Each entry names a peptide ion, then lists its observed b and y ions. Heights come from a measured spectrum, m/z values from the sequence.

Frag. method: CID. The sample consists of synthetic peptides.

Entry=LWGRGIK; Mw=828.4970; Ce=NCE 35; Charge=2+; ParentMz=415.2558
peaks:
#1 147.11[8] "y1"
#2 260.20[1] "y2"
#3 300.17[24] "b2"
#4 317.22[2] "y3"
#5 342.20[2] "b6++"
#6 357.19[2] "b3"
#7 358.71[40] "y6++"
#8 513.29[9] "b4"
#9 530.34[100] "y5"
#10 570.31[3] "b5"
#11 683.40[47] "b6"
#12 716.42[24] "y6"

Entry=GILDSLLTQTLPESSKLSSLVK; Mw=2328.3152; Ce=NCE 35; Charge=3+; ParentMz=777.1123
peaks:
#1 284.20[3] "b3"
#2 359.27[1] "y3"
#3 387.76[1] "y7++"
#4 399.22[4] "b4"
#5 446.30[3] "y4"
#6 474.79[6] "y9++"
#7 486.26[6] "b5"
#8 533.33[6] "y5"
#9 539.31[4] "y10++"
#10 587.84[53] "y11++"
#11 599.34[15] "b6"
#12 644.38[26] "y12++"
#13 646.41[12] "y6"
#14 694.90[25] "y13++"
#15 712.42[24] "b7"
#16 758.93[100] "y14++"
#17 809.46[66] "y15++"
#18 813.47[9] "b8"
#19 842.46[7] "b16++"
#20 861.54[6] "y8"
#21 866.00[79] "y16++"
#22 899.00[9] "b17++"
#23 922.54[32] "y17++"
#24 941.53[22] "b9"
#25 942.52[16] "b18++"
#26 948.57[6] "y9"
#27 966.06[22] "y18++"
#28 986.04[4] "b19++"
#29 1023.57[62] "y19++"
#30 1042.58[12] "b10"
#31 1077.61[6] "y10"
#32 1080.11[54] "y20++"
#33 1092.11[16] "b21++"
#34 1155.66[7] "b11"
#35 1174.67[4] "y11"
#36 1252.71[1] "b12"

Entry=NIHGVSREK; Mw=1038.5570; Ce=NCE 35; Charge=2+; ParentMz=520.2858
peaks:
#1 228.13[2] "b2"
#2 276.16[1] "y2"
#3 365.19[12] "b3"
#4 406.72[100] "y7++"
#5 422.21[3] "b4"
#6 447.23[8] "b8++"
#7 463.26[9] "y8++"
#8 618.36[5] "y5"
#9 675.38[39] "y6"
#10 764.42[2] "b7"
#11 812.44[18] "y7"
#12 893.46[3] "b8"

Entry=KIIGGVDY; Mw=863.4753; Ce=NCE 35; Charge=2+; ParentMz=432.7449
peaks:
#1 182.08[47] "y1"
#2 242.19[10] "b2"
#3 297.11[55] "y2"
#4 342.21[3] "b7++"
#5 355.27[56] "b3"
#6 396.18[6] "y3"
#7 412.29[7] "b4"
#8 453.20[4] "y4"
#9 469.31[8] "b5"
#10 510.22[51] "y5"
#11 568.38[64] "b6"
#12 623.30[24] "y6"
#13 683.41[100] "b7"

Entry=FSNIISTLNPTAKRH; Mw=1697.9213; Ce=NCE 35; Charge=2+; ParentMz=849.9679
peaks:
#1 312.18[5] "y2"
#2 349.15[11] "b3"
#3 412.23[1] "y7++"
#4 440.27[7] "y3"
#5 462.23[18] "b4"
#6 511.31[5] "y4"
#7 519.30[2] "y9++"
#8 562.81[5] "y10++"
#9 575.32[11] "b5"
#10 612.36[4] "y5"
#11 619.35[12] "y11++"
#12 662.35[3] "b6"
#13 675.90[10] "y12++"
#14 694.38[2] "b13++"
#15 709.41[71] "y6"
#16 732.92[13] "y13++"
#17 763.40[15] "b7"
#18 772.43[33] "b14++"
#19 776.43[7] "y14++"
#20 823.45[64] "y7"
#21 876.48[3] "b8"
#22 936.54[25] "y8"
#23 990.53[7] "b9"
#24 1037.59[28] "y9"
#25 1124.62[100] "y10"
#26 1237.70[47] "y11"
#27 1259.66[2] "b12"
#28 1350.79[2] "y12"
#29 1387.76[2] "b13"
#30 1543.86[8] "b14"

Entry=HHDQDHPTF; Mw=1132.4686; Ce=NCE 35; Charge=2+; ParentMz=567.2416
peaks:
#1 166.09[2] "y1"
#2 267.13[10] "y2"
#3 275.13[28] "b2"
#4 317.12[1] "b5++"
#5 364.19[78] "y3"
#6 372.67[1] "y6++"
#7 385.65[18] "b6++"
#8 390.15[15] "b3"
#9 430.18[2] "y7++"
#10 434.18[9] "b7++"
#11 484.70[51] "b8++"
#12 498.71[68] "y8++"
#13 501.25[13] "y4"
#14 518.21[8] "b4"
#15 633.24[28] "b5"
#16 744.33[5] "y6"
#17 770.30[100] "b6"
#18 859.36[38] "y7"
#19 867.35[1] "b7"
#20 996.42[10] "y8"